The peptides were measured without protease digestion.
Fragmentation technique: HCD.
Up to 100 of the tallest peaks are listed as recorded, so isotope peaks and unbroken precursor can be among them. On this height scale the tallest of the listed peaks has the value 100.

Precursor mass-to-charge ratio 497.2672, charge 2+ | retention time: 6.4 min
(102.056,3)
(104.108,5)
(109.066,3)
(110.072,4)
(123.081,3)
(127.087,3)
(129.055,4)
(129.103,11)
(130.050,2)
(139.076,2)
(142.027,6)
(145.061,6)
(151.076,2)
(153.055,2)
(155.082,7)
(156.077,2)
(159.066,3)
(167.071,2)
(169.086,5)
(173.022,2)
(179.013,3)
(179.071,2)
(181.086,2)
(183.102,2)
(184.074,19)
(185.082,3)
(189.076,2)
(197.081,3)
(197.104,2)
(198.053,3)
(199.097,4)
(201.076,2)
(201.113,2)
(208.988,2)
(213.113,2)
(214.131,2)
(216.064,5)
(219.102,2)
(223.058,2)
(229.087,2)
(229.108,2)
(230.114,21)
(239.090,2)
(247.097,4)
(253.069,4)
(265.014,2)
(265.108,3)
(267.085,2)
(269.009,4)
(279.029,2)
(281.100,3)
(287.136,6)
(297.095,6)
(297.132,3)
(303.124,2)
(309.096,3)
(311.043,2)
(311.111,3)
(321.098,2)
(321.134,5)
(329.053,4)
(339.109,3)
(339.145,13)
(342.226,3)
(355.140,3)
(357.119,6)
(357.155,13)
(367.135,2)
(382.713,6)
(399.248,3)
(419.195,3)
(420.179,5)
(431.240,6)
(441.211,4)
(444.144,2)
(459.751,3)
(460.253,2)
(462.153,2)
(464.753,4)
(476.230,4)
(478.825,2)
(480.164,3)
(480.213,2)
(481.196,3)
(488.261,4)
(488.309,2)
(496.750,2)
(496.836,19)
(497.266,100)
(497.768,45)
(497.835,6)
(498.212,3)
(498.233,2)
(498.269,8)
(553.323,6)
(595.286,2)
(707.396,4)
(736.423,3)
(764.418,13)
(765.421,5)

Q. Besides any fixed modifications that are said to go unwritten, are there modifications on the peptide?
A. No, nothing to report.

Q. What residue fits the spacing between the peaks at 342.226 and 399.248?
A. The step is 57.022; glycine (G) has residue mass 57.021 and matches it.

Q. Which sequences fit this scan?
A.
1. GRKGPGPGGPGG - 99%

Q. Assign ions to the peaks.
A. 197.104 is b2-NH3 | 214.131 is b2 | 230.114 is y3 | 287.136 is y4 | 342.226 is b3 | 382.713 is b9(2+) | 399.248 is b4 | 431.240 is b10(2+) | 441.211 is y6 | 459.751 is b11(2+) | 460.253 is b11(2+) 13C | 488.261 is parent-H2O(2+) | 497.266 is parent(2+) | 497.768 is parent(2+) 13C | 553.323 is b6 | 595.286 is y8 | 707.396 is b8 | 736.423 is a9 | 764.418 is b9 | 765.421 is b9 13C

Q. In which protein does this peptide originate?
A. Neurogranin (Nrgn, P60761), residues 52 to 63.

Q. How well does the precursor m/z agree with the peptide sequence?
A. The expected m/z is 497.2649, making the error +4.7 ppm.

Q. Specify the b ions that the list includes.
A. b2, b3, b4, b6, b8, b9, b10 and b11.